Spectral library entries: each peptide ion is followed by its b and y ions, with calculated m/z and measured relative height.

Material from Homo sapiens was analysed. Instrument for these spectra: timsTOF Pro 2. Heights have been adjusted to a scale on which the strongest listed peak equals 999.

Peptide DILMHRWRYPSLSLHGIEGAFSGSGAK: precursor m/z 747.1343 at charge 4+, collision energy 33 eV
506.257	401	y6
609.299	868	y13++
636.327	999	b9++
653.325	775	y7
724.362	579	y8
728.369	943	b11++
765.899	821	y16++
781.384	775	y9
884.969	495	b14++
910.427	765	y10
939.473	364	y19++
953.499	840	b15++
1023.511	551	y11
1080.532	607	y12
1217.591	476	y13

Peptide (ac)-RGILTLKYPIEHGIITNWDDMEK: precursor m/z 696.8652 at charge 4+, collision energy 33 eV
369.224	480	b3
412.771	871	b7++
482.309	497	b4
494.303	698	b8++
519.714	720	y8++
522.223	407	y4
542.829	994	b9++
583.356	720	b5
696.440	257	b6
729.838	580	y12++
823.329	999	y6
824.535	407	b7
874.017	625	b15++
899.427	580	y15++
937.372	318	y7
980.959	553	y16++
981.562	262	b17++
987.599	709	b8
1038.420	352	y8
1189.629	441	b20++

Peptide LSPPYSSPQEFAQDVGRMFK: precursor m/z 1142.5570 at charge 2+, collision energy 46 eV
638.344	709	y5
732.356	768	b7
737.413	393	y6
852.440	811	y7
980.498	205	y8
1086.510	999	b10
1547.701	470	b14

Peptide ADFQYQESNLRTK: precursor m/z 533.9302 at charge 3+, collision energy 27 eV
404.262	616	y3
462.198	383	b4
569.796	652	y9++
631.389	456	y5
633.826	673	y10++
707.360	999	y11++
764.873	694	y12++
847.463	466	y7
975.522	533	y8
1138.585	310	y9
1266.644	264	y10

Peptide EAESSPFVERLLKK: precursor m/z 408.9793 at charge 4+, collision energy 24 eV
330.130	354	b3
393.763	360	y6++
443.298	885	y7++
504.194	373	b5
516.832	999	y8++
565.358	677	y9++
786.520	613	y6
885.588	411	y7

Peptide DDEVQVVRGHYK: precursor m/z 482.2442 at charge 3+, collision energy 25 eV
231.061	176	b2
310.176	162	y2
360.104	312	b3
429.751	231	y7++
447.235	98	y3
471.238	179	b8++
493.780	999	y8++
504.257	153	y4
543.314	874	y9++
607.836	902	y10++
660.358	240	y5
665.349	267	y11++
759.426	221	y6
858.494	221	y7
986.553	94	y8

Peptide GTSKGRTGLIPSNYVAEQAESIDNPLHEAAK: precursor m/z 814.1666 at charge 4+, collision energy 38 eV
218.150	727	y2
289.187	263	y3
418.230	320	y4
429.743	495	b9++
431.225	438	b5
440.238	421	y8++
486.285	999	b10++
534.812	421	b11++
555.289	399	y5
578.328	517	b12++
597.809	372	y11++
635.349	513	b13++
662.331	614	y12++
761.878	416	y14++
765.425	320	y7
766.415	451	b15++
801.934	609	b16++
826.400	412	y15++
858.479	202	b9
861.918	456	y16++
866.455	307	b17++
879.468	39	y8
911.453	272	y17++
930.484	592	b18++
971.563	333	b10
994.495	280	y9
1107.579	245	y10
1142.048	377	y21++
1188.095	342	b23++
1194.611	285	y11
1245.117	381	b24++
1323.654	359	y12
1394.691	320	y13

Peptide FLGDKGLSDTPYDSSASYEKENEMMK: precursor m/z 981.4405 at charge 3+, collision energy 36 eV
644.781	839	y10++
818.441	544	b8
954.903	874	y16++
1038.459	616	y8
1191.509	616	y21++
1533.656	196	y13
1648.683	999	y14

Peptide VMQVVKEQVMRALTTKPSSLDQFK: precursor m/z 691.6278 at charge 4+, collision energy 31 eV
359.175	474	b3
412.711	424	y7++
458.243	216	b4
461.237	999	y8++
525.285	324	y9++
557.312	444	b5
575.809	444	y10++
650.351	552	y5
737.383	401	y6
807.447	609	b14++
814.449	239	b7
824.415	347	y7
857.971	528	b15++
911.498	220	y16++
921.468	390	y8
922.018	293	b16++
1040.049	193	y18++
1049.563	39	y9
1104.096	297	y19++
1153.630	208	y20++
1203.165	274	y21++
1251.658	212	y11

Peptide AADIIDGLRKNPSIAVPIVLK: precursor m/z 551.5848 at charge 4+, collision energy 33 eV
258.108	745	b3
285.205	751	y5++
359.265	581	y3
472.349	623	y4
484.277	315	b5
569.402	436	y5
584.328	466	b11++
668.471	563	y6
732.912	999	b14++
739.508	291	y7
803.014	775	y15++
852.592	133	y8
860.528	412	y16++
866.491	551	b17++
917.070	587	y17++
939.624	357	y9
973.612	454	y18++
1053.605	345	b10
1066.644	733	y20++
1264.701	327	b12